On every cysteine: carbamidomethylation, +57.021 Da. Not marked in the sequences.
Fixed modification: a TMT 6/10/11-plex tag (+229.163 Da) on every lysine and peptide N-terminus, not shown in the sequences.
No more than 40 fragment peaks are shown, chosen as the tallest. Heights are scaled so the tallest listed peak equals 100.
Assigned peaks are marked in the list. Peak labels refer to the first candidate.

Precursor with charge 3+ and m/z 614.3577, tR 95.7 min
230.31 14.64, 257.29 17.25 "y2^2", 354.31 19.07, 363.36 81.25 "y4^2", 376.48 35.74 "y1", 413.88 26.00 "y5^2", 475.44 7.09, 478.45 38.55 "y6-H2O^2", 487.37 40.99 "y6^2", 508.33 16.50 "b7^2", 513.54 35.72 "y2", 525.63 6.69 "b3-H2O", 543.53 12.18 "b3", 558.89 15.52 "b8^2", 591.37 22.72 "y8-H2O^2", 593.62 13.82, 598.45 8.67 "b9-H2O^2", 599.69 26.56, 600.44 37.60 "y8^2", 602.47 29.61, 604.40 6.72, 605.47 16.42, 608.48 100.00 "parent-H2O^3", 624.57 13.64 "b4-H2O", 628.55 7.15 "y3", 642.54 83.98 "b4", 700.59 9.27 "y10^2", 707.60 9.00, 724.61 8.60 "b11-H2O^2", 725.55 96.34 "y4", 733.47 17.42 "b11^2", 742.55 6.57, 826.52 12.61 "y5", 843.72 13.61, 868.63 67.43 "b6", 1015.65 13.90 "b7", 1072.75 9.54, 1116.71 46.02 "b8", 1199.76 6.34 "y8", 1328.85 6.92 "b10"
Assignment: IVTVPEFTPDHK
Confidence in the match: very high
Elemental formula: C80[13C]8H139N17[15N]2O23
Calculated monoisotopic mass: 1840.0500 Da
Precursor mass error: +0.7 ppm
Cleavages seen: 9 of 11
Order not fixed by the main ion series: I1-V2, P5-E6

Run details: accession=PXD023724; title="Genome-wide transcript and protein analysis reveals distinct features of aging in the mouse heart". Taxonomy: Mus musculus. Sample conditions: strain: Diversity Outbred; material: heart; mixed in run: 10 mice of ages 6, 12 and 18 months, both sexes. The proteins were cleaved with trypsin. MS2 spectra: CID, acquired on Orbitrap Fusion. Expect fragment mass errors of up to 0.5 m/z.